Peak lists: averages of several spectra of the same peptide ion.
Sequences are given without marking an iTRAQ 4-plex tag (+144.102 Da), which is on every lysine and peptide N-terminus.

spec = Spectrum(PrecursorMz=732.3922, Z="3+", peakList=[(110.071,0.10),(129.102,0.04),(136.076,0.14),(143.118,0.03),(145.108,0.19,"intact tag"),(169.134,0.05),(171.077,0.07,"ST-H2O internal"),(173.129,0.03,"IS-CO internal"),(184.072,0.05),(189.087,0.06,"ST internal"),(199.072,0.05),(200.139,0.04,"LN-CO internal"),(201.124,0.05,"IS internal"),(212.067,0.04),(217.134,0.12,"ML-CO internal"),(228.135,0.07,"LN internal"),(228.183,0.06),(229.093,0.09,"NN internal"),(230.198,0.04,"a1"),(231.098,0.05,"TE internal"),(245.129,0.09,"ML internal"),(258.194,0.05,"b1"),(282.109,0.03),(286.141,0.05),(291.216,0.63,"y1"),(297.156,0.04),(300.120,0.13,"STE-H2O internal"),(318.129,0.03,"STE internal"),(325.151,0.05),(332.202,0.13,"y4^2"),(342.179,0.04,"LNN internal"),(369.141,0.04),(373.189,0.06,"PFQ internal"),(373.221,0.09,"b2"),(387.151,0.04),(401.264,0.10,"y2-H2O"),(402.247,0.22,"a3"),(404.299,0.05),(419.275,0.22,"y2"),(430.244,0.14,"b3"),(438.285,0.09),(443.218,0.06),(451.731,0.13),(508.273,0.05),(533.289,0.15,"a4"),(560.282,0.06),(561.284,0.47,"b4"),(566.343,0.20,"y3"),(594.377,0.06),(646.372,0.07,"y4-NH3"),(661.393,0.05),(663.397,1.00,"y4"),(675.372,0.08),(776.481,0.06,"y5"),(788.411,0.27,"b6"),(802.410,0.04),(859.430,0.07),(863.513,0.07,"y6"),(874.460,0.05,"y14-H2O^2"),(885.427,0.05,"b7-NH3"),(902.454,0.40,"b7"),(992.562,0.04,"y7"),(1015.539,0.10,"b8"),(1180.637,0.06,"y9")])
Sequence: IDGMLNNISTESLPFQK
Confidence: 0.99
Molecular formula: C91[13C]6H159N23[15N]2O30S; Calculated mass: 2194.1547 Da; Cleavages seen: 14 of 16; Residues the ladder does not order: L5-N6, S9-T10

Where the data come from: Taxonomy: Plasmodium falciparum. Precursors were fragmented using HCD.